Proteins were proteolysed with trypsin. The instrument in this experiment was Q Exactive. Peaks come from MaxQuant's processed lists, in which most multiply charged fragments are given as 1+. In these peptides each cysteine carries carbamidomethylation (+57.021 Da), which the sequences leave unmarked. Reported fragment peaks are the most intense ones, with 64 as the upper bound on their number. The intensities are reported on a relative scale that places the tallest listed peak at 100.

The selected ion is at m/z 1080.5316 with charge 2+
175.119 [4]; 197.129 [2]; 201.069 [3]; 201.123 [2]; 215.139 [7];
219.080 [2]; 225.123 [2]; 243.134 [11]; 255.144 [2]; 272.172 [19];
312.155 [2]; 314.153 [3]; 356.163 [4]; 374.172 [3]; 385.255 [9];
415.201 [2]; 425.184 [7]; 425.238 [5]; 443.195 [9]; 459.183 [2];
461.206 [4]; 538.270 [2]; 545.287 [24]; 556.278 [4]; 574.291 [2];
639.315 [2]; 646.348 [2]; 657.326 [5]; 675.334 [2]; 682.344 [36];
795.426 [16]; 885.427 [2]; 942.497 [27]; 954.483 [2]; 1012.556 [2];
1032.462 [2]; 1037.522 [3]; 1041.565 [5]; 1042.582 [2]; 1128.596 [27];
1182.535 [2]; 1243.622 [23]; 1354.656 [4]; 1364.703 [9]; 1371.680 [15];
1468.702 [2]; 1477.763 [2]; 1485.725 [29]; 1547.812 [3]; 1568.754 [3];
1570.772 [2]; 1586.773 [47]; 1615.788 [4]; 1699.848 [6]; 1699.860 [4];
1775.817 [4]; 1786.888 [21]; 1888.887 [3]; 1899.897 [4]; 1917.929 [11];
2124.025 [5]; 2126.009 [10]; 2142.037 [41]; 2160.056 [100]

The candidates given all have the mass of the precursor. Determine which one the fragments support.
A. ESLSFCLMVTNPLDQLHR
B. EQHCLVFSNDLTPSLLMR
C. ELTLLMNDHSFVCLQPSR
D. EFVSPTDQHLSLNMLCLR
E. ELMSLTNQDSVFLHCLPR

The answer is E.

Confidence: secure, 99%
Identified fragments: y1 +R at 175.119, y2 +P at 272.172, y3 +L at 385.255, y4 +C at 545.287, y5 +H at 682.344, y6 +L at 795.426, y7 +F at 942.497, y8 +V at 1041.565, y9 +S at 1128.596, y10 +D at 1243.622, y11 +Q at 1371.680, y12 +N at 1485.725, y13 +T at 1586.773, y14 +L at 1699.860, y15 +S at 1786.888, y16 +M at 1917.929, b2 +EL at 243.134, b3 +M at 374.172, b4 +S at 461.206, b5 +L at 574.291, b6 +T at 675.334, b9 +NQD at 1032.462, b14 at 1615.788, b15 +C at 1775.817, b16 +L at 1888.887, y2-NH3 at 255.144, y11-NH3 at 1354.656, y12-NH3 at 1468.702, y13-H2O at 1568.754, y15-NH3++ at 885.427, b2-H2O at 225.123, b3-H2O at 356.163, b4-H2O at 443.195, b5-H2O at 556.278, b6-H2O at 657.326, a2 at 215.139, p at 2160.056, int. MS-H2O at 201.069, int. SL at 201.123, int. MS at 219.080, int. TNQD at 459.183